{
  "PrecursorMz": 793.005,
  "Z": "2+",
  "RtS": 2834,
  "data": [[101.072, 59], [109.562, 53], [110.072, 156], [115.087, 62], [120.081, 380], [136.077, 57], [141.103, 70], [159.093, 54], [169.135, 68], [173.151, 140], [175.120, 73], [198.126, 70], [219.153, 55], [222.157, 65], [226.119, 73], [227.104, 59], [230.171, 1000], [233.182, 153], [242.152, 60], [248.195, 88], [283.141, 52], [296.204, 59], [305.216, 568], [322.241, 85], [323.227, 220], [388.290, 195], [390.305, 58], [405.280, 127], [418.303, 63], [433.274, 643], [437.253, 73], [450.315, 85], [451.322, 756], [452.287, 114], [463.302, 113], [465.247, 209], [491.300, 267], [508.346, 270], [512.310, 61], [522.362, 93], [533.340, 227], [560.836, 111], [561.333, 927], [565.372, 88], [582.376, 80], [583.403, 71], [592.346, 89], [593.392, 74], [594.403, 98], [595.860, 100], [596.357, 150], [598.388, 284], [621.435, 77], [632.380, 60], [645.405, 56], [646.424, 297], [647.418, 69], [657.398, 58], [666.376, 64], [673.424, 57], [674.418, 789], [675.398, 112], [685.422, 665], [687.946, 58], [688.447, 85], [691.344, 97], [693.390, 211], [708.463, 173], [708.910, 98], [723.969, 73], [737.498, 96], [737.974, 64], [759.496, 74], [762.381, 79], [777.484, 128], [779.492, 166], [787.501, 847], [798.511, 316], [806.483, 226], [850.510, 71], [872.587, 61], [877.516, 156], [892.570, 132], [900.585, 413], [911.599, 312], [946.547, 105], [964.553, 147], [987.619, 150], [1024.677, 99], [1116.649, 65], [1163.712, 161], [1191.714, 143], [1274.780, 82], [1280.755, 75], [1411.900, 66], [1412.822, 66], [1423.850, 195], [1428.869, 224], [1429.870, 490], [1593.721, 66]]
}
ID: [TMTpro]-QQILLSFK[TMTpro]
Probability: 99%
Mods: a TMTpro tag on the N-terminus and a TMTpro tag on K8
Chemical formula: C62[13C]14H127N13[15N]4O18
Share of listed intensity explained: 46%
Backbone bonds with an ion: 7 of 7
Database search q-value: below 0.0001
From protein: Annexin A11 (Anxa11, P97384)
Taxon: Mus musculus
Measured neutral mass: 1583.995 Da
What each peak is:
ion	m/z
imm(Q)	101.072
imm(F)	120.081
internal-QI	242.152
cleaved tag	305.216
a1	405.280
b1	433.274
y1	451.322
a2	533.340
b2	561.333
y2	598.388
a3	646.424
b3-NH3	657.398
b3	674.418
y3	685.422
b4	787.501
y4	798.511
a5	872.587
b5	900.585
y5	911.599
b6	987.619
y6	1024.677
Looks chimeric with: [TMTpro]-WTTLASIGK[TMTpro] (2+, m/z 792.99): y2 508.346, b2 592.346, b3 693.390, y4 708.463, y5 779.492, b5 877.516

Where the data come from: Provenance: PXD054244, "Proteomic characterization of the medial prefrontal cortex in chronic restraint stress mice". Source species: Mus musculus. Recorded for this sample: material: medial prefrontal cortex. Proteolysis: trypsin. The experiment used Orbitrap Fusion Lumos as its mass spectrometer.